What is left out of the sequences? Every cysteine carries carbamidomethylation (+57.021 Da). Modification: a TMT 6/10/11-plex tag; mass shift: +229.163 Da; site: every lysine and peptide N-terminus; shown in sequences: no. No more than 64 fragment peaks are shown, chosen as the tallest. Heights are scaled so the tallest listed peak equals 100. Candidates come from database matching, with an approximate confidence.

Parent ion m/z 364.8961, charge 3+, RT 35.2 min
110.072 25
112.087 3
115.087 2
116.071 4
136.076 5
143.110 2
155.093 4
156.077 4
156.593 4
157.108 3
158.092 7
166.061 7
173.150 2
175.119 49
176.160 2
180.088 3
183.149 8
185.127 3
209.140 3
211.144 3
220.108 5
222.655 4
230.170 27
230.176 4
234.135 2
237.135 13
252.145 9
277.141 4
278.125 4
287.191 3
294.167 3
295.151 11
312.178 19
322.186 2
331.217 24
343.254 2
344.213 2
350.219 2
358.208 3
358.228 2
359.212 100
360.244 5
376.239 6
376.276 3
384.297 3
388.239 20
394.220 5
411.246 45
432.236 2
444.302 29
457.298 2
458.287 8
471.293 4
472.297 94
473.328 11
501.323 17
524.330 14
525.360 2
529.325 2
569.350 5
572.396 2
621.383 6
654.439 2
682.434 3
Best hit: EIPIVHR
ID confidence: 0.50
Competing matches: ELPIVHR [0.50]
The sequence fits with Ile and with Leu.
Explained peaks (best match): 175.119 -> y1; 312.178 -> y2; 156.593 -> y2(2+); 411.246 -> y3; 524.330 -> y4; 621.383 -> y5; 359.212 -> b1; 472.297 -> b2; 569.350 -> b3; 682.434 -> b4; 157.108 -> y1-18; 158.092 -> y1-17; 294.167 -> y2-18; 295.151 -> y2-17; 394.220 -> y3-17; 331.217 -> a1; 444.302 -> a2; 654.439 -> a4; 183.149 -> IP-28 internal; 209.140 -> VH-28 internal; 211.144 -> IP internal; 237.135 -> VH internal; 350.219 -> IVH internal; 110.072 -> H immonium; 112.087 -> R-17 immonium; 230.170 -> cleaved tag

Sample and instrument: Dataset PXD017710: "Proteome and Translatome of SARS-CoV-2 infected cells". The biological material was derived from Homo sapiens. Recorded for this sample: run type: fraction series; material: cells; fraction: 3. Peptides were produced with trypsin as the protease. For these measurements the instrument was Q Exactive HF and fragmentation was done by HCD.